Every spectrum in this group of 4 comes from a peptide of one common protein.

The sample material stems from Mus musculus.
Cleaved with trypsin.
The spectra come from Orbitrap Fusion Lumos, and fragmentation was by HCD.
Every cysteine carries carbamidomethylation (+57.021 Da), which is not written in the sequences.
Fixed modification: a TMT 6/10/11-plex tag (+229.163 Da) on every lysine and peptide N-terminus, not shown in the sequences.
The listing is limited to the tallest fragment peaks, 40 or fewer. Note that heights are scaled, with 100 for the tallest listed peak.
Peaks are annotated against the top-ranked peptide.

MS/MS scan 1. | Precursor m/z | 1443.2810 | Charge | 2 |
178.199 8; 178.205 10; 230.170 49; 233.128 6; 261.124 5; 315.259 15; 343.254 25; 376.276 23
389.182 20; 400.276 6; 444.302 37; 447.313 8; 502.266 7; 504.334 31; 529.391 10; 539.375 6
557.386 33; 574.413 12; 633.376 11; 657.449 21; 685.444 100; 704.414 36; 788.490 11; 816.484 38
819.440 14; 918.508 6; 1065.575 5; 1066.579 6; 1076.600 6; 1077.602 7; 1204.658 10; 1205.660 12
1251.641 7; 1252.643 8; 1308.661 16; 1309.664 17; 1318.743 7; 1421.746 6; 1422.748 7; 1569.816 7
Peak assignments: 376.276 = y1 +K; 447.313 = y2 +A; 504.334 = y3 +G; 633.376 = y4 +E; 704.414 = y5 +A; 819.440 = y6 +D; 918.508 = y7 +V; 1065.575 = y8 +F; 1251.641 = y10 +GE; 1308.661 = y11 +G; 1421.746 = y12 +I; 343.254 = b1 +L; 444.302 = b2 +T; 557.386 = b3 +L; 685.444 = b4 +Q; 816.484 = b5 +M; 1076.600 = b7 +PY; 1204.658 = b8 +Q; 539.375 = b3-H2O; 315.259 = a1; 529.391 = a3; 657.449 = a4; 788.490 = a5; 233.128 = internal-PY-CO; 261.124 = internal-PY; 389.182 = internal-PYQ; 502.266 = internal-PYQL; 230.170 = intact tag; 1066.579 = y8 isotope; 1077.602 = b7 isotope; 1205.660 = b8 isotope; 1252.643 = y10 isotope; 1309.664 = y11 isotope; 1422.748 = y12 isotope
ID: LTLQMPYQLFIGGEFVDAEGAK
Match probability: 99%
Runners-up: none

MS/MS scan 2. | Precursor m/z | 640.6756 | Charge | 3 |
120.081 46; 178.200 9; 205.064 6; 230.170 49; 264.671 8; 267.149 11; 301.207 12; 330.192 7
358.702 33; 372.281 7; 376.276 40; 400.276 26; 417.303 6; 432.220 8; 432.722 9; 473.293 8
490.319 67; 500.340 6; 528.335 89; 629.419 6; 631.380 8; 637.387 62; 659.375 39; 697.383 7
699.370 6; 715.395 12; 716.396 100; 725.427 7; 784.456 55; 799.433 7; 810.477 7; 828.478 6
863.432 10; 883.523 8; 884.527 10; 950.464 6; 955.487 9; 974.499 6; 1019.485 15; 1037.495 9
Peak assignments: 376.276 = y1 +K; 490.319 = y2 +N; 637.387 = y3 +F; 784.456 = y4 +F; 883.523 = y5 +V; 301.207 = b1 +A; 400.276 = b2 +V; 528.335 = b3 +Q; 659.375 = b4 +M; 716.396 = b5 +G; 863.432 = b6 +M[Oxidation]; 950.464 = b7 +S; 1037.495 = b8 +S; 473.293 = y2-NH3; 699.370 = b5-NH3; 799.433 = b6-CH4SO; 1019.485 = b8-H2O; 372.281 = a2; 500.340 = a3; 631.380 = a4; 205.064 = internal-GM[Oxidation]; 120.081 = F immonium; 230.170 = intact tag
ID: AVQMGM[Oxidation]SSVFFNK
Match probability: 99%
Runners-up: none

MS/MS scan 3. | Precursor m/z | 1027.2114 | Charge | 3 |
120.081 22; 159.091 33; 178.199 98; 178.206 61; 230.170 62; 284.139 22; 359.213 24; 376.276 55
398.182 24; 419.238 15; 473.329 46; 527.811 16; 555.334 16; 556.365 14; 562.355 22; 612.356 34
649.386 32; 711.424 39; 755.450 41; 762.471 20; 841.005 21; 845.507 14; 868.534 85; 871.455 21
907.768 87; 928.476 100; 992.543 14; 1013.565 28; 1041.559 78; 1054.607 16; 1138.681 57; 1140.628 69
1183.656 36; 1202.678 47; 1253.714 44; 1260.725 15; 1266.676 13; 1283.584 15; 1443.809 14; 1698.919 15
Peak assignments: 376.276 = y1 +K; 562.355 = y2 +W; 649.386 = y3 +S; 762.471 = y4 +L; 1266.676 = y8; 359.213 = b1 +E; 555.334 = b3 +PV; 612.356 = b4 +G; 711.424 = b5 +V; 871.455 = b6 +C; 928.476 = b7 +G; 1041.559 = b8 +I; 1140.628 = b9 +V; 1253.714 = b10 +I; 845.507 = y5-CH4SO; 992.543 = y6-CH4SO; 1202.678 = y8-CH4SO; 1013.565 = a8; 284.139 = internal-PW; 398.182 = internal-PWN; 159.091 = W immonium; 230.170 = intact tag
ID: EPVGVCGIVIPWNYPLM[Oxidation]M[Oxidation]LSWK
Match probability: 99%
Runners-up: none

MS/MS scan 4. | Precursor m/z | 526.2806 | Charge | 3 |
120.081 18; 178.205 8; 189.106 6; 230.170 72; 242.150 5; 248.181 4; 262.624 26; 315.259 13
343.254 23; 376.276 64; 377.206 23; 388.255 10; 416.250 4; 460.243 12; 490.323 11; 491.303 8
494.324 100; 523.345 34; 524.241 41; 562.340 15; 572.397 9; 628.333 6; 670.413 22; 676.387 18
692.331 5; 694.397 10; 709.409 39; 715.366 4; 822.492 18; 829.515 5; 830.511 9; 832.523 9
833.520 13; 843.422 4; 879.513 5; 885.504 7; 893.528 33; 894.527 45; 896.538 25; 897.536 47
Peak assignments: 376.276 = y1 +K; 523.345 = y2 +F; 670.413 = y3 +F; 885.504 = y5 +SQ; 377.206 = b1 +M[Oxidation]; 524.241 = b2 +M[Oxidation]; 692.331 = b4 +PA; 460.243 = b2-CH4SO; 628.333 = b4-CH4SO; 715.366 = b5-CH4SO; 843.422 = b6-CH4SO; 120.081 = F immonium; 230.170 = intact tag
ID: M[Oxidation]M[Oxidation]PASQFFK
Match probability: 99%
Runners-up: none

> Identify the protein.
Cytosolic 10-formyltetrahydrofolate dehydrogenase (Aldh1l1, Q8R0Y6).

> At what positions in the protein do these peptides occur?
MMPASQFFK (299-307), LTLQMPYQLFIGGEFVDAEGAK (416-437), EPVGVCGIVIPWNYPLMMLSWK (562-583), AVQMGMSSVFFNK (691-703).

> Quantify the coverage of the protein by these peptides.
A total of 66 of 902 residues (7%).